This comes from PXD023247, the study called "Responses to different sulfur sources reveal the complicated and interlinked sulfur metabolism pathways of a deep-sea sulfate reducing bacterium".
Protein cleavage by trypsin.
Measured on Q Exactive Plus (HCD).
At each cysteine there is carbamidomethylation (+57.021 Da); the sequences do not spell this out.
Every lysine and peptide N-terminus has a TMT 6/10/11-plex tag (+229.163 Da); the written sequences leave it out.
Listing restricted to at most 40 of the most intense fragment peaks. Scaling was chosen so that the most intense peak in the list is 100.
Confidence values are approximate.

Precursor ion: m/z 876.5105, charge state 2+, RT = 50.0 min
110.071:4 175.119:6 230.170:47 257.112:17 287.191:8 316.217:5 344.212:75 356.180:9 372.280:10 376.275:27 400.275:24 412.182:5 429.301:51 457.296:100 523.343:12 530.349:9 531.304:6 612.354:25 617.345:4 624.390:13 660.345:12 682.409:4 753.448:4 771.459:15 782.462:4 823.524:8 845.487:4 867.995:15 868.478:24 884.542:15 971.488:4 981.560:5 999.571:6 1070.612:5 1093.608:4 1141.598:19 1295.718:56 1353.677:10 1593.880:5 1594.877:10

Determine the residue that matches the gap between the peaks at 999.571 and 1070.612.
The gap equals 71.041 and corresponds to alanine (A), which has a residue mass of 71.037.

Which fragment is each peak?
457.296,b2
344.212,b1
1295.718,y9
429.301,a2
230.170,whole tag
376.275,y1
868.478,b6
867.995,precursor-NH3++
884.542,y5
771.459,y4
624.390,y3
523.343,y2
999.571,y6
1070.612,y7
316.217,a1
981.560,b7
412.182,int. PQAD
682.409,b4
753.448,b5

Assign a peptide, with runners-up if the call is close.
  NIPQADIFTFK - confident, 99%